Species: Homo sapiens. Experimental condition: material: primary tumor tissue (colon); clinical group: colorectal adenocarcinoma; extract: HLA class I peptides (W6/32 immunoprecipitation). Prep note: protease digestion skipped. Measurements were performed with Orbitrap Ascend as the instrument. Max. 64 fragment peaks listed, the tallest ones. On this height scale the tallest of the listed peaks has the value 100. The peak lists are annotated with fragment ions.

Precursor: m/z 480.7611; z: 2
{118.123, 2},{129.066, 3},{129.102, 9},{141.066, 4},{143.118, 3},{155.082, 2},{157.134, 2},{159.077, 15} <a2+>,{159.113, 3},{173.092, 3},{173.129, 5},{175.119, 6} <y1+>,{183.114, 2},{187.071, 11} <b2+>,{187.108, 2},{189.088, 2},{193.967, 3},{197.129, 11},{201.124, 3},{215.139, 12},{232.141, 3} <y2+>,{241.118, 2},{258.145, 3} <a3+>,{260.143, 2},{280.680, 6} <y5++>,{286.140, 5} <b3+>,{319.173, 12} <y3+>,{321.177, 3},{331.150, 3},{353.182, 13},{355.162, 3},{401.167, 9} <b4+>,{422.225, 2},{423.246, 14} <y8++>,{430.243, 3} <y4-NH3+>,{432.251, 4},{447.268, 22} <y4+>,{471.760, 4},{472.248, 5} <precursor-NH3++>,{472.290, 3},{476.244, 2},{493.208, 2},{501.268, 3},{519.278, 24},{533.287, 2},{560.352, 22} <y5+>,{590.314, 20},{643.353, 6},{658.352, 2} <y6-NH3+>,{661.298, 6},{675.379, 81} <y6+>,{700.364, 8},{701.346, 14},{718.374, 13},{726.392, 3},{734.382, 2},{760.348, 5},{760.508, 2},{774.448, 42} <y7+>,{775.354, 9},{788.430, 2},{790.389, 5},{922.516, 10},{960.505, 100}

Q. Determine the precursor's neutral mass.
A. 959.508 Da, the result of (m/z minus 1.00728) times 2.

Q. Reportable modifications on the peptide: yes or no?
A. None to report.

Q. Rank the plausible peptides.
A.
1) DAVDIKSGR, secure

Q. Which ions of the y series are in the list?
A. y1, y2, y3, y4, y5, y6, y7 and y8.

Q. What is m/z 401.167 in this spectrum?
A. You are looking at b4+ at m/z 401.167, which corresponds to the first 4 residues (DAVD), charge 1+.

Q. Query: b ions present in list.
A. b2, b3 and b4.